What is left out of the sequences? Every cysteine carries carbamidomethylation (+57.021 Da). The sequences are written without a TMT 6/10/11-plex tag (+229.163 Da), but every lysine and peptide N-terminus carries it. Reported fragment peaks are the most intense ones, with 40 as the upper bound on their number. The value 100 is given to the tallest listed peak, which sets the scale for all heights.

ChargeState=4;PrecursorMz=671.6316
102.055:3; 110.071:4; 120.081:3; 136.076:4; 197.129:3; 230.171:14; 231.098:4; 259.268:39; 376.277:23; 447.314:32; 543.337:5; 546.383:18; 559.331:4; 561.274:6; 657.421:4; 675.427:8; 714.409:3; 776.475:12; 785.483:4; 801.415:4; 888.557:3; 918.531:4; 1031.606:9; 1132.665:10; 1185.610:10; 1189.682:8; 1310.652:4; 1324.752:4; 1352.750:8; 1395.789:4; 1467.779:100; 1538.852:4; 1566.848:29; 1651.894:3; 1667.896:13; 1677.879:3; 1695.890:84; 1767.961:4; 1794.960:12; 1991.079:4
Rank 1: DTDKLTGYDVEVITEVAK [0.99]
Mods: only the fixed ones | Formula: C111[13C]12H202N23[15N]3O39 | Calculated mass: 2682.4936 Da | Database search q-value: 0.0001 | Taxon: Bacillus subtilis | Stretches of unproven order: D1-D3, L5-T6
Peak assignments:
  376.277 y1+
  447.314 y2+
  546.383 y3+
  675.427 y4+
  776.475 y5+
  561.274 b3+
  918.531 b4+
  1132.665 b6+
  1189.682 b7+
  1352.750 b8+
  1467.779 b9+
  1566.848 b10+
  1695.890 b11+
  1794.960 b12+
  657.421 y4-H2O+
  1677.879 b11-H2O+
  1991.079 b14-H2O+
  1324.752 a8+
  1538.852 a10+
  1667.896 a11+
  231.098 int TE
  102.055 imm E
  136.076 imm Y
  230.171 cleaved tag

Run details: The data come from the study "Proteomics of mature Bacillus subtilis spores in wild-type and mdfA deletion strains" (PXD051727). Source species: Bacillus subtilis PY79. The sample: strain: PY79; material: mature spores; extract: high pH reversed-phase peptide fraction; fraction: 3. Protein digestion was performed with trypsin. What were the spectra measured on? Orbitrap Fusion.